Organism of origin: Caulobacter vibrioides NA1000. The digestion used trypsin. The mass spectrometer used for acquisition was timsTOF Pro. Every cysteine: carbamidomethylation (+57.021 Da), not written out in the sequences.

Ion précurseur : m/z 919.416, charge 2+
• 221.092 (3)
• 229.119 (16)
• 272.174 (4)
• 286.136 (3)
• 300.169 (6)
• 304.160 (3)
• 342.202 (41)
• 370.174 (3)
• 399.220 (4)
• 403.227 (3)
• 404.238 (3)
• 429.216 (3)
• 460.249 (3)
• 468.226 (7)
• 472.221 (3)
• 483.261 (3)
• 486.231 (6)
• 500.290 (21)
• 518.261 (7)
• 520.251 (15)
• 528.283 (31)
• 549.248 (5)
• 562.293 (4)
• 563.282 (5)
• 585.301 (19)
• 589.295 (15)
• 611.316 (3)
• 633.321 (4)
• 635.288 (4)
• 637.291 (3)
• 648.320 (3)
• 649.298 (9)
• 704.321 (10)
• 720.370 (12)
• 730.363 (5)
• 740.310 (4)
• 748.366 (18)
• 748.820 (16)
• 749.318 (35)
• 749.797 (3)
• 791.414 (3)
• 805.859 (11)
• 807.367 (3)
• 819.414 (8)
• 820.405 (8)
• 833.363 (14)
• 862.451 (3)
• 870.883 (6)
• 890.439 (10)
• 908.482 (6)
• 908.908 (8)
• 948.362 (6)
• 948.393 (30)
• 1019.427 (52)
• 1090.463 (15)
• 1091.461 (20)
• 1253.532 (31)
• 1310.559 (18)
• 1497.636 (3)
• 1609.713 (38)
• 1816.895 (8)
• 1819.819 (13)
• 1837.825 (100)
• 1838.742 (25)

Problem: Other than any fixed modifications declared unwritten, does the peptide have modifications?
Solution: No modification to report.

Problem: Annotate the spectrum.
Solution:
y(2)	304.160
y(3)	403.227
y(4)	518.261
y(5)	589.295
y(6)	704.321
y(7)	833.363
y(8)	948.393
y(9)	1019.427
y(10)	1090.463
y(11)	1253.532
y(12)	1310.559
y(13)++	748.820
y(14)	1609.713
b(2)	229.119
b(3)	342.202
b(4)	528.283
b(5)	585.301
b(6)	748.366
b(7)	819.414
b(8)	890.439
y(13)-NH3++	740.310
b(6)-H2O	730.363
a(4)	500.290
a(6)	720.370
a(7)	791.414
a(8)	862.451
precursor	1837.825
internal GY	221.092
internal LW-CO	272.174
internal LW	300.169
internal ELW	429.216
internal ELWG	486.231
y(10) M+1	1091.461

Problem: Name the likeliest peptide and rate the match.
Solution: VELWGYAADEDADVER
Estimated probability: 99%